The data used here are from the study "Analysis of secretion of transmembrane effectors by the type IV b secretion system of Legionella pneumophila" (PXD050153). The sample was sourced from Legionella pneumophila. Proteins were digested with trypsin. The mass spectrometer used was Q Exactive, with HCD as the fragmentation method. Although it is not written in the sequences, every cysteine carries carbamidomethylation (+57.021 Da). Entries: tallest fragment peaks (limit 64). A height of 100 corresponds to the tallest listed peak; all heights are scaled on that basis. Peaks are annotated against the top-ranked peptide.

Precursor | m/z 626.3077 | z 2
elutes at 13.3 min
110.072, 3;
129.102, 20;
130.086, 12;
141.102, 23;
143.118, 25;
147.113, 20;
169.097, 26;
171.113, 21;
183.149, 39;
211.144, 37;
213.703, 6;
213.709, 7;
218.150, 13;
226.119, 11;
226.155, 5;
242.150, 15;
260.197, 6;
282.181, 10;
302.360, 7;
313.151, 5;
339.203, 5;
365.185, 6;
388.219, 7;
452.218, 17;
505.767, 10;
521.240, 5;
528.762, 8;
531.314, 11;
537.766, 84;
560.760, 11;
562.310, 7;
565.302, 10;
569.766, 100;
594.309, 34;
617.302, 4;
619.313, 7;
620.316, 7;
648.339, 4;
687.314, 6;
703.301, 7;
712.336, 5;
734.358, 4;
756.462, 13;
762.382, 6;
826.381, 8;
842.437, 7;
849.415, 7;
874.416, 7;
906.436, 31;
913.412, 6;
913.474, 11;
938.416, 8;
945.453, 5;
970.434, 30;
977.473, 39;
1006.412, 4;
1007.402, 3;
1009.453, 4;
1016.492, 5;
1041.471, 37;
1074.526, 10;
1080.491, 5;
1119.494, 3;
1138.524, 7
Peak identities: 147.113 y1 | 218.150 y2 | 365.185 y3 | 452.218 y4 | 565.302 y5 | 712.336 y6 | 826.381 y7 | 913.412 y8 | 970.434 y9 | 1041.471 y10 | 521.240 y10 2+ | 1138.524 y11 | 569.766 y11 2+ | 211.144 b2 | 282.181 b3 | 339.203 b4 | 687.314 b7 | 129.102 y1-H2O | 130.086 y1-NH3 | 388.219 y4-CH4SO | 648.339 y6-CH4SO | 762.382 y7-CH4SO | 849.415 y8-CH4SO | 906.436 y9-CH4SO | 977.473 y10-CH4SO | 1074.526 y11-CH4SO | 537.766 y11-CH4SO 2+ | 560.760 y11-H2O 2+ | 183.149 a2 | 594.309 prec-CH4SO 2+ | 617.302 prec-H2O 2+ | 141.102 PA-CO internal | 169.097 PA internal | 226.119 PAG internal | 313.151 PAGS internal
Top candidate: LPAGSNM[Oxidation]ISM[Oxidation]AK 99%
Formula: C51H90N14O18S2
Calculated monoisotopic mass: 1250.5999 Da
Precursor error: +0.8 ppm
Share of listed intensity explained: 75%
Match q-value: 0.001